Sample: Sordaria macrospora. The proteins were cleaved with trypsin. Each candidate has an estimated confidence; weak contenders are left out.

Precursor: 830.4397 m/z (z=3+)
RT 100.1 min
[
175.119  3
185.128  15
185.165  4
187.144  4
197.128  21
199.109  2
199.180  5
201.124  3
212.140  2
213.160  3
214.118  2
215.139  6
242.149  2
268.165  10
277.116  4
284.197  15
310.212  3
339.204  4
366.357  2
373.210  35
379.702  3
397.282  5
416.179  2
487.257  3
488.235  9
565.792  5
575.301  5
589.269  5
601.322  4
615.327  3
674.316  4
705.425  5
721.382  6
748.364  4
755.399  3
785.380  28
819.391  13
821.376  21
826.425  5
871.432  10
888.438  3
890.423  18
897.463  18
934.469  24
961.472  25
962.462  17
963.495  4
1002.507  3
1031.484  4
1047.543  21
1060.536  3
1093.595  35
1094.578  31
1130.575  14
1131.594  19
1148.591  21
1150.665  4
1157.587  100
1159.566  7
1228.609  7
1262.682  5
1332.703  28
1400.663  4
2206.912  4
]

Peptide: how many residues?
Residue count: 23.

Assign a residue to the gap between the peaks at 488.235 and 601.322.
For a gap of 113.087, the match is leucine or isoleucine (L/I), with residue mass 113.084.

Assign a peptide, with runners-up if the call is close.
KDFGPEFLITLAPVAAAM[Oxidation]LDPEK
Confidence in the match: high, 99%

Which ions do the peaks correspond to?
185.128 = LA internal, 187.144 = IT-CO internal, 197.128 = PV internal, 214.118 = AAA internal, 215.139 = IT internal, 242.149 = VAA internal, 268.165 = APV internal, 277.116 = EF internal, 339.204 = APVA internal, 373.210 = y3, 487.257 = PEFL internal, 488.235 = y4, 565.792 = b10-H2O^2, 601.322 = y5, 674.316 = b6, 748.364 = y6, 819.391 = y7, 821.376 = b7, 826.425 = y8-CH4SO, 890.423 = y8, 897.463 = y9-CH4SO, 934.469 = b8, 961.472 = y9, 1047.543 = b9, 1060.536 = y10, 1093.595 = y11-CH4SO, 1130.575 = b10-H2O, 1131.594 = b10-NH3, 1148.591 = b10, 1157.587 = y11, 1228.609 = y12, 1332.703 = b12

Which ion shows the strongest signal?
At m/z 1157.587: y11, corresponding to the last 11 residues (PVAAAMLDPEK), charge 1+.

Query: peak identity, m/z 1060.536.
The peak at m/z 1060.536 comes from y10, that is, the last 10 residues (VAAAMLDPEK), charge 1+.

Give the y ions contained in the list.
y3, y4, y5, y6, y7, y8, y9, y10, y11 and y12.

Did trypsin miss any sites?
Count: 1. Location: after K1.